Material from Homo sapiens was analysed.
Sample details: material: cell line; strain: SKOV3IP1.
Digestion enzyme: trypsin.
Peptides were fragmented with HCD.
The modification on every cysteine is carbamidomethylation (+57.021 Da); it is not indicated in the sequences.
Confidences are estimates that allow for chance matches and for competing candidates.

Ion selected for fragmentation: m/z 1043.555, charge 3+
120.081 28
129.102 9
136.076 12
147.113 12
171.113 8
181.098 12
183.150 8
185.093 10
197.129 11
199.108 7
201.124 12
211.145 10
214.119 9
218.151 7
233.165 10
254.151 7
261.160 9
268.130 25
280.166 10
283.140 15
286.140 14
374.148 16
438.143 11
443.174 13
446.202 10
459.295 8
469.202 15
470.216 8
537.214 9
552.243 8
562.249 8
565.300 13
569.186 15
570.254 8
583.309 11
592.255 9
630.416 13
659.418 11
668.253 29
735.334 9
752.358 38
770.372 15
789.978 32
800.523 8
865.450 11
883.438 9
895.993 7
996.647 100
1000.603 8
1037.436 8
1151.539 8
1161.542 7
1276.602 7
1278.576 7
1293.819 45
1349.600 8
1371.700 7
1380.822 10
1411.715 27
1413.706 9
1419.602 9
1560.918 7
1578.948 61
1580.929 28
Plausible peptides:
1. VNCYMPANGETVTLPTSPSIPVGISLGLLK [0.90]
PTMs: only the fixed ones | Formula: C139H230N34O43S2 | Calculated monoisotopic mass: 3127.6297 Da | Matched intensity: 51% | Bond coverage: 10 of 29 | Source protein: Integrator complex subunit 11 (INTS11, Q5TA45) | Precursor neutral mass: 3127.643 Da | Residues whose order the peaks leave open: V1-N2, P6-L14, P15-S17, P18-I20, P21-V22, G23-I24, S25-L29
Peak assignments: 129.102 y1-H2O, 136.076 imm Y, 147.113 y1, 214.119 b2, 254.151 internal-PVG, 268.130 internal-PTS-H2O, 283.140 internal-PAN, 286.140 internal-PTS, 374.148 b3, 438.143 internal-NCY, 469.202 internal-PANGE, 537.214 b4, 569.186 internal-NCYM, 570.254 internal-PANGET, 583.309 internal-PTSPSI, 630.416 y6, 668.253 b5, 789.978 y16 2+, 800.523 y8, 996.647 y10, 1293.819 y13, 1419.602 b13-H2O, 1578.948 y16